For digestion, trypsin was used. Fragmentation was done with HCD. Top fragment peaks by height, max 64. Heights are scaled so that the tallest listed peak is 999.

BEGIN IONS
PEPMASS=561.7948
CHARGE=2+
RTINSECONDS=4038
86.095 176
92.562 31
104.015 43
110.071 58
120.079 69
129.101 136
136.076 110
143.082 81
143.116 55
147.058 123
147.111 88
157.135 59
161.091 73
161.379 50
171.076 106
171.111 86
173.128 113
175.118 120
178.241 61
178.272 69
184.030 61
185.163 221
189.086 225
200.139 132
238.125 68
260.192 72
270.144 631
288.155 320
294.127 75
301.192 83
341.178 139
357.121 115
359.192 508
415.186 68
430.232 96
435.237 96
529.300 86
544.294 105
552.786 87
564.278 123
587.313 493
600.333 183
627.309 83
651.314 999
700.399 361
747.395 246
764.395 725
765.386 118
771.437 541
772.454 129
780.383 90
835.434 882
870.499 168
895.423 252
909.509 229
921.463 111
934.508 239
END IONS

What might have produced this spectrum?
STVAISEIM[Oxidation]R
Conf.: 99%
Alternative assignments: nothing close

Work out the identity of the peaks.
ion	m/z
y1 +R	175.118
y3 +IM[Oxidation]	435.237
y4 +E	564.278
y5 +S	651.314
y6 +I	764.395
y7 +A	835.434
y8 +V	934.508
b2 +ST	189.086
b3 +V	288.155
b4 +A	359.192
y5-CH4SO	587.313
y6-CH4SO	700.399
y7-CH4SO	771.437
y8-CH4SO	870.499
b2-H2O	171.076
b3-H2O	270.144
b4-H2O	341.178
a2	161.091
precursor-H2O²⁺	552.786
VA-CO internal	143.116
VA internal	171.111
immonium L/I	86.095

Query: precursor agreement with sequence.
Theoretical m/z 561.7948; mass error 0.0 ppm.

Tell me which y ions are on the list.
y1, y3, y4, y5, y6, y7 and y8.

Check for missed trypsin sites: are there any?
None.

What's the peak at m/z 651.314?
The ion at m/z 651.314 is y5, corresponding to the last 5 residues (SEIMR), charge 1+.